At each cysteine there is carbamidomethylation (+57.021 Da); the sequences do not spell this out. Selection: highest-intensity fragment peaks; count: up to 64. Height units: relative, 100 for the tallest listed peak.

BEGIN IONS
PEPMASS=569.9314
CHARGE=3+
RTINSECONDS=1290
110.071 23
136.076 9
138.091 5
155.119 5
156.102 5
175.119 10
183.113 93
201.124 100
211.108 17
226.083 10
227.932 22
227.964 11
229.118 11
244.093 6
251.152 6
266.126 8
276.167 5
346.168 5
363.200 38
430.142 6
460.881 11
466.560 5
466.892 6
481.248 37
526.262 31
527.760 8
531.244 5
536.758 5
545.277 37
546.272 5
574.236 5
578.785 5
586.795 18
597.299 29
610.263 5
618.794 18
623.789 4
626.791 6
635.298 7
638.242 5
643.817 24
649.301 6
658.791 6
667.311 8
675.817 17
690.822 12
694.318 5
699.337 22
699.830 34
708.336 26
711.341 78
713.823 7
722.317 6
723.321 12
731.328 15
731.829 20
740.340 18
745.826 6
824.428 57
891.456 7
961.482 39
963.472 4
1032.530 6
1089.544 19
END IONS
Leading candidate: EVENM(+15.99)GAHLNAYSTR [firm]
Elemental formula: C70H110N22O26S
Calculated mass: 1706.7682 Da
Precursor mass error: +2.4 ppm
Matched intensity: 68%
Bond coverage: 13 of 14
Protein: Cytochrome b-c1 complex subunit 1, mitochondrial (LOC101719627, G5AVL7)
Protein positions: 112-126
Measured neutral mass: 1706.772 Da
Ion assignments:
175.119 → y1
276.167 → y2
363.200 → y3
526.262 → y4
597.299 → y5
711.341 → y6
824.428 → y7
961.482 → y8
481.248 → y8^2+
1032.530 → y9
1089.544 → y10
545.277 → y10^2+
618.794 → y11^2+
675.817 → y12^2+
740.340 → y13^2+
229.118 → b2
694.318 → y6-17
536.758 → y10-17^2+
586.795 → y11-64^2+
643.817 → y12-64^2+
708.336 → y13-64^2+
731.328 → y13-18^2+
731.829 → y13-17^2+
211.108 → b2-18
201.124 → a2
226.083 → int EN-18
244.093 → int EN
251.152 → int HL
266.126 → int GAH
110.071 → immonium H
136.076 → immonium Y

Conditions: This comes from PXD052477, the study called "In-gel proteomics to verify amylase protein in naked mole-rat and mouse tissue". The study covers Mus musculus and Heterocephalus glaber. Experimental condition: extract: in-gel tryptic digest. Digestion was done with trypsin. Tandem mass spectra were obtained on Orbitrap Exploris 480 by means of HCD fragmentation.